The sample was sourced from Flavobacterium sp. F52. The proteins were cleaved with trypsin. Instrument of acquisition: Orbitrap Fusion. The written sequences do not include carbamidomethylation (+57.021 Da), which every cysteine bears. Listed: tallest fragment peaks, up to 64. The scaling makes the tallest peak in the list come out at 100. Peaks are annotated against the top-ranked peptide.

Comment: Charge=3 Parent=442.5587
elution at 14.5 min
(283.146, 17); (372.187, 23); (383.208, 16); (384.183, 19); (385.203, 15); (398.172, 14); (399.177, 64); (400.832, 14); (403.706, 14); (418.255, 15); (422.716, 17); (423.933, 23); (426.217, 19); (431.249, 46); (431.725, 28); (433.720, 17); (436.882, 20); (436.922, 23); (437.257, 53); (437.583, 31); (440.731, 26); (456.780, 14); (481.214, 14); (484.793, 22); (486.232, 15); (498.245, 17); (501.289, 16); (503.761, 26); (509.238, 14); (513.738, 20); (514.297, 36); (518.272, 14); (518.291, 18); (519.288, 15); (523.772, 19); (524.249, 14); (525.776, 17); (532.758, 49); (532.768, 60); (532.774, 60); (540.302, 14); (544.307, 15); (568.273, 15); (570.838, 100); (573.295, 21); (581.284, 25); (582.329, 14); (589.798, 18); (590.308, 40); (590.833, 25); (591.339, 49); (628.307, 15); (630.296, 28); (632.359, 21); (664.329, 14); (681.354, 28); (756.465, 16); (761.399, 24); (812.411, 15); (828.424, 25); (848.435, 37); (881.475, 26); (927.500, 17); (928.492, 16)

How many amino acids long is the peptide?
The peptide is 10 residues long.

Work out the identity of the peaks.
{"518.291": "y4", "681.354": "y5 +Y", "828.424": "y6 +F", "532.774": "y8^2 +HV", "589.798": "y9^2 +N", "399.177": "b3 +FNH", "498.245": "b4 +V", "372.187": "y3-18", "664.329": "y5-17", "523.772": "y8-18^2", "481.214": "b4-17", "524.249": "b8-18^2", "436.882": "parent-17^3", "568.273": "int(FYKE)"}

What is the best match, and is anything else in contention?
FNHVFYKENK
Probability: 0.99

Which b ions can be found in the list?
b3 and b4.